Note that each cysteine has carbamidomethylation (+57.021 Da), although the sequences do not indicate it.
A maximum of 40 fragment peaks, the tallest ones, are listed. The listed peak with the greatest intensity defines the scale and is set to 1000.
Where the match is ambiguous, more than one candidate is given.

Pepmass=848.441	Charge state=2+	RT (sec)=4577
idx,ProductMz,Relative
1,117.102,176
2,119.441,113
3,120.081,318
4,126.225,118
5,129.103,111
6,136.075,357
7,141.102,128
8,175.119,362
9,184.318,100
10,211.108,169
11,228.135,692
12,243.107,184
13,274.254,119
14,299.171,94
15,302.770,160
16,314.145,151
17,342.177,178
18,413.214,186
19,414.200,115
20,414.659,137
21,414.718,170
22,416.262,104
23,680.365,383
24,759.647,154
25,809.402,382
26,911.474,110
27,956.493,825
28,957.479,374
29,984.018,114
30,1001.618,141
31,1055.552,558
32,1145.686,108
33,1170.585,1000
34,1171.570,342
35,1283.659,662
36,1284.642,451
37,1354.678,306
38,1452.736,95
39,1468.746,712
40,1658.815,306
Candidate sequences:
  VQNALDVFETYLQR	very strong, 99%
Modifications: none
Elemental formula: C76H118N20O24
Explained intensity: 69%
Bond coverage: 10 of 13
Protein match: GST-containing FLYWCH zinc-finger protein (gfzf, Q6NP69)
Taxon: Drosophila melanogaster
Measured neutral mass: 1694.867 Da
Order not shown by the fragments: V1-Q2, T10-Y11, L12-Q13
Annotation: [(175.119, "y1 +R"), (416.262, "y3 +LQ"), (680.365, "y5 +TY"), (809.402, "y6 +E"), (956.493, "y7 +F"), (1055.552, "y8 +V"), (1170.585, "y9 +D"), (1283.659, "y10 +L"), (1354.678, "y11 +A"), (1468.746, "y12 +N"), (228.135, "b2 +VQ"), (342.177, "b3 +N"), (413.214, "b4 +A"), (211.108, "b2-NH3"), (243.107, "int(QN)"), (299.171, "int(NAL)"), (314.145, "int(QNA)"), (414.200, "int(NALD)"), (120.081, "imm(F)"), (136.075, "imm(Y)")]

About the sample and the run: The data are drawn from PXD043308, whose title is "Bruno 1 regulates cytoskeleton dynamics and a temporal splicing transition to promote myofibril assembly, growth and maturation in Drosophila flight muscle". Taxon: Drosophila melanogaster. Sample conditions: material: flight muscle. Protease: trypsin. Fragmentation: HCD; instrument: Q Exactive HF.